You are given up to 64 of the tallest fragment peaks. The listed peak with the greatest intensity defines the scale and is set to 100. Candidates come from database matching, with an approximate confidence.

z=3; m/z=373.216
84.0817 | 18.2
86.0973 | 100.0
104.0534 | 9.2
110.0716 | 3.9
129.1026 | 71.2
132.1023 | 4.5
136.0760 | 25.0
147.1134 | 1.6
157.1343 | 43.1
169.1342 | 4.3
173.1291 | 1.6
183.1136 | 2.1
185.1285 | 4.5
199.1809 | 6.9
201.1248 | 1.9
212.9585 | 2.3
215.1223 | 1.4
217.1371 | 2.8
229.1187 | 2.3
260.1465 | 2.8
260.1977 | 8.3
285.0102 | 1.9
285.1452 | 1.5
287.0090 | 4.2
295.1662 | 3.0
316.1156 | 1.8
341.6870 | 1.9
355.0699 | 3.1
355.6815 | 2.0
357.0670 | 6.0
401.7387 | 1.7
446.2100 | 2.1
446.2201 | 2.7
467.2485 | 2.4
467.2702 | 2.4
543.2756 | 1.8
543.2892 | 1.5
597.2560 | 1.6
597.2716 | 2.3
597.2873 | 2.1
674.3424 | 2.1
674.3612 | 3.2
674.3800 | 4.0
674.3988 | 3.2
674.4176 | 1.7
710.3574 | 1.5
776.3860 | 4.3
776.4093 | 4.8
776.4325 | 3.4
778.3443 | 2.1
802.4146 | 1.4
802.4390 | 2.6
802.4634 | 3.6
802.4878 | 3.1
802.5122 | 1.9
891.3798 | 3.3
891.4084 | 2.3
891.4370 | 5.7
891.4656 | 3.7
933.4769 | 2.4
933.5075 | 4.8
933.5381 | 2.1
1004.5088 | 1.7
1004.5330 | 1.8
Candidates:
* ALMKEEGVKL, 99%
Theoretical neutral mass: 1116.6213 Da | Bond coverage: 5 of 9 | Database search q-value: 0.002 | Measured neutral mass: 1116.626 Da | Residues the ladder does not order: A1-L2, E5-V8
Labelled peaks: 84.08 = immonium K-NH3, 86.10 = immonium L/I, 104.05 = immonium M, 132.10 = y1, 157.13 = a2, 185.13 = b2, 260.20 = y2, 316.12 = EEG internal, 401.74 = y7^2, 674.38 = y6, 802.46 = y7, 933.51 = y8

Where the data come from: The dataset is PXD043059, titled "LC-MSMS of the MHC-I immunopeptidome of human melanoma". The sample is from Homo sapiens. Recorded for this sample: extract: MHC class I immunoprecipitated peptides. No digest: the peptides were measured without adding a protease. Which instrument? orbitrap.